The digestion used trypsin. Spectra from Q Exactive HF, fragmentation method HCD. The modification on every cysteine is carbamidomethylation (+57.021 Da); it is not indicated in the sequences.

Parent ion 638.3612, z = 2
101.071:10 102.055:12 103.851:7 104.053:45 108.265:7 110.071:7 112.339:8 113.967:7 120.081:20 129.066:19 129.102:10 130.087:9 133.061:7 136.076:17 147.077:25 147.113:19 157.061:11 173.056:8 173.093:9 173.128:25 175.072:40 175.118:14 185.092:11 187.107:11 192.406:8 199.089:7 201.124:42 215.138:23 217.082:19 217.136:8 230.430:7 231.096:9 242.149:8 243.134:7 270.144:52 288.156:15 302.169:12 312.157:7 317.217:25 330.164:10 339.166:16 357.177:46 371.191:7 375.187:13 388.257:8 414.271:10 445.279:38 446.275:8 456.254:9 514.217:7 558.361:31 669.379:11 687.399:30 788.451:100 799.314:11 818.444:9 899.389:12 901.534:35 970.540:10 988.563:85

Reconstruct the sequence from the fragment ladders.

Neutral mass 1274.708 Da (precursor m/z 638.3612, 2+).

y ladder from the C-terminus, baseline water + proton = 19.018:
y1 147.113: +128.095 = K
y3 317.217: +170.104 = possibly A + V, or G + L/I (order not shown)
y4 388.257: +71.040 = A
y5 445.279: +57.022 = G
y6 558.361: +113.082 = L/I
y7 687.399: +129.038 = E
y8 788.451: +101.052 = T
y9 901.534: +113.083 = L/I
y10 988.563: +87.029 = S
MH+ - last y ion: 287.15 = possibly M + R (order not shown)

b ladder, read from the N-terminal end, beginning with a proton (1.007):
b2 175.072: +174.065 = a gap consistent with S + S
b3 288.156: +113.084 = L/I
b4 375.187: +87.031 = S

So far the sequence reads [gap 174.065]LSLTELGA[gap 170.104]K, with masses in place of the unread parts. Any L could be I.

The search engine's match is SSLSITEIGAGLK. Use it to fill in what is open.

- SS: calculated 174.064, observed 174.065
- GL: calculated 170.106, observed 170.104
Calculated mass 1274.708 Da; observed 1274.708 Da.

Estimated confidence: very strong
Peaks accounted for:
ion	m/z
internal-GA-CO	101.071
imm. E	102.055
internal-GA	129.066
y1-H2O	129.102
y1-NH3	130.087
a2	147.077
y1	147.113
b2-H2O	157.061
internal-SL-CO	173.128
b2	175.072
internal-SL	201.124
internal-IT	215.138
internal-TE	231.096
internal-IGA	242.149
internal-EI	243.134
b3-H2O	270.144
b3	288.156
internal-SIT	302.169
y3	317.217
b4-H2O	357.177
internal-EIGA	371.191
b4	375.187
y4	388.257
y5	445.279
y6	558.361
y7	687.399
y8	788.451
y9	901.534
y10-H2O	970.540
y10	988.563